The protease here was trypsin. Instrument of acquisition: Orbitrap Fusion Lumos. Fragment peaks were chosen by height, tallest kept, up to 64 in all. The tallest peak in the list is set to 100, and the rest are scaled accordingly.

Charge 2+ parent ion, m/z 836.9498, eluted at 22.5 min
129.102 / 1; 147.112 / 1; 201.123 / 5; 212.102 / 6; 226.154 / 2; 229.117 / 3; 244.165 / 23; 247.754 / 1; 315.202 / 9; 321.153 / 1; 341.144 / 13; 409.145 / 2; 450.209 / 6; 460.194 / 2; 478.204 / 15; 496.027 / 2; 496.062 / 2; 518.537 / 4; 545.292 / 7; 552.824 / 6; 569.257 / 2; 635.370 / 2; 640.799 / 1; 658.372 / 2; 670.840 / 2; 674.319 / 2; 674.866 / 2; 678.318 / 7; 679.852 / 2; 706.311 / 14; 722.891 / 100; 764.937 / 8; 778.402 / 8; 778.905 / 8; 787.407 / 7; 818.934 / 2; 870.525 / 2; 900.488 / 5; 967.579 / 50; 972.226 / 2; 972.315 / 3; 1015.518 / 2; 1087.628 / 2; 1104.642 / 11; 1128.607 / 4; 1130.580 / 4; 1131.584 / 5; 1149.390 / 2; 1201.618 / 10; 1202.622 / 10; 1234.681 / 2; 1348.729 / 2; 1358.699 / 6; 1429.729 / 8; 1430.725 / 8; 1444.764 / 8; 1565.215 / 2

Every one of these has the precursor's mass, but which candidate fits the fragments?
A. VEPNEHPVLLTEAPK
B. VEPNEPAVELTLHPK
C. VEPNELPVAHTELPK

Option A. b and y ions matched to peaks: 20 for A, 10 for B and 10 for C.

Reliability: 99%
What each peak is:
129.102 → y1-H2O
147.112 → y1
201.123 → a2
212.102 → int PN
226.154 → y2-H2O
229.117 → b2
244.165 → y2
315.202 → y3
341.144 → int EPN
478.204 → int PNEH
545.292 → y5
552.824 → y10++
569.257 → b5
658.372 → y6
670.840 → b12-H2O++
674.319 → int PNEHPV
678.318 → a6
679.852 → b12++
706.311 → b6
722.891 → y13++
778.402 → y14-H2O++
778.905 → y14-NH3++
787.407 → y14++
870.525 → y8
967.579 → y9
1015.518 → b9
1087.628 → y10-NH3
1104.642 → y10
1128.607 → b10
1358.699 → b12
1429.729 → b13
1430.725 → b13 13C
1444.764 → y13